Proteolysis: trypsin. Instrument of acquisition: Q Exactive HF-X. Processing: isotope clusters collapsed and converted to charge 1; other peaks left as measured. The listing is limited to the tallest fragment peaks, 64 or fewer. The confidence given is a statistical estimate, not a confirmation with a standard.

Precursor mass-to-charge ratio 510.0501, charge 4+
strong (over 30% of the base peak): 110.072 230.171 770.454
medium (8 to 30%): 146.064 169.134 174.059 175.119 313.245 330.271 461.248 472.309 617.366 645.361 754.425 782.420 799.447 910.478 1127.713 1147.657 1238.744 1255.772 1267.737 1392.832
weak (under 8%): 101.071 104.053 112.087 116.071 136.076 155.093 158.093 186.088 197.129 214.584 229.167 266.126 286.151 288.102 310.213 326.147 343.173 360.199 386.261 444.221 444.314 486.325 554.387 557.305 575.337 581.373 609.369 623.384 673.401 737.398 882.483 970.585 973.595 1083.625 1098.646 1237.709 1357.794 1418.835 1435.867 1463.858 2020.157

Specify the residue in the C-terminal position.
Arginine, R.

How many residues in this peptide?
13 amino acid residues.

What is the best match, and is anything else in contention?
[Acetyl]-MNK[TMT6plex]HQK[TMT6plex]PVLTGQR
Probability correct: 99%
Also possible: none

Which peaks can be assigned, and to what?
101.071 (immonium Q); 104.053 (immonium M); 110.072 (immonium H); 112.087 (immonium R-NH3); 146.064 (a1); 158.093 (y1-NH3); 169.134 (internal PV-CO); 174.059 (b1); 175.119 (y1); 186.088 (internal GQ); 197.129 (internal PV); 230.171 (whole tag); 266.126 (internal HQ); 286.151 (y2-NH3); 288.102 (b2); 310.213 (internal PVL); 343.173 (y3-NH3); 360.199 (y3); 444.221 (y4-NH3); 444.314 (internal NK[TMT6plex]-CO); 461.248 (y4); 472.309 (internal NK[TMT6plex]); 486.325 (internal QK[TMT6plex]); 554.387 (internal K[TMT6plex]PV); 557.305 (y5-NH3); 609.369 (internal NK[TMT6plex]H); 617.366 (a3); 623.384 (internal K[TMT6plex]HQ); 645.361 (b3); 673.401 (y6); 754.425 (a4); 770.454 (y7); 782.420 (b4); 882.483 (a5); 910.478 (b5); 1127.713 (y8); 1238.744 (y9-NH3); 1255.772 (y9); 1267.737 (b6); 1392.832 (y10); 1435.867 (a8); 1463.858 (b8)

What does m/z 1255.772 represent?
The ion at m/z 1255.772 is y9, corresponding to the last 9 residues (QKPVLTGQR), charge 1+.